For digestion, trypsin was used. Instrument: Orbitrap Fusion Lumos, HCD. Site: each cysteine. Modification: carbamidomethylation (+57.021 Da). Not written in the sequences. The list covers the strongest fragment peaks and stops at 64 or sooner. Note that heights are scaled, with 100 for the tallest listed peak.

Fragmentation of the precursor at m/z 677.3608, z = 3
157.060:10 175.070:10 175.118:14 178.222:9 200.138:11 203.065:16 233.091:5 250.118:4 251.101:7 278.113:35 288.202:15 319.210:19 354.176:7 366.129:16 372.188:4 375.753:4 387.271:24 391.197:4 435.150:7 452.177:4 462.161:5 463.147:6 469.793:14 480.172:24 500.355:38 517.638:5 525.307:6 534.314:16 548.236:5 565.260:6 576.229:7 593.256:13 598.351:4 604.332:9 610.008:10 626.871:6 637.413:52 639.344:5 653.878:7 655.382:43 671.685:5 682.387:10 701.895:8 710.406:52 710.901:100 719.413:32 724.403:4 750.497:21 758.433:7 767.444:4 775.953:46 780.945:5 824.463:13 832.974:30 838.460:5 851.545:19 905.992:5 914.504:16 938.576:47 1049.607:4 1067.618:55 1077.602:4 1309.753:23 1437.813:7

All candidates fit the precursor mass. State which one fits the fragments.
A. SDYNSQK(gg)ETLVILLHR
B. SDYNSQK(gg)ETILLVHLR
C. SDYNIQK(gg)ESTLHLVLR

SDYNIQK(gg)ESTLHLVLR (C). A count of matched b and y ions gives 9 for A, 12 for B and 24 for C.

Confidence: firm, 99%
Identified fragments: a2 = 175.070, y1 = 175.118, b2 = 203.065, internal YN-CO = 250.118, internal YN = 278.113, y2 = 288.202, y5^2+ = 319.210, internal K(gg)E-H2O = 354.176, b3 = 366.129, internal K(gg)E = 372.188, y6^2+ = 375.753, y3 = 387.271, internal YNI = 391.197, a4 = 452.177, b4-H2O = 462.161, b4-NH3 = 463.147, y8^2+ = 469.793, b4 = 480.172, y4 = 500.355, y9-H2O^2+ = 525.307, y9^2+ = 534.314, a5 = 565.260, b5-NH3 = 576.229, b5 = 593.256, y14^3+ = 610.008, y5 = 637.413, y10^2+ = 655.382, precursor-NH3^3+ = 671.685, y11-H2O^2+ = 710.406, y11-NH3^2+ = 710.901, y11^2+ = 719.413, y6 = 750.497, y12-NH3^2+ = 767.444, y12^2+ = 775.953, y13-NH3^2+ = 824.463, y13^2+ = 832.974, y7 = 851.545, y14-NH3^2+ = 905.992, y14^2+ = 914.504, y8 = 938.576, y9-H2O = 1049.607, y9 = 1067.618, y10 = 1309.753, y11 = 1437.813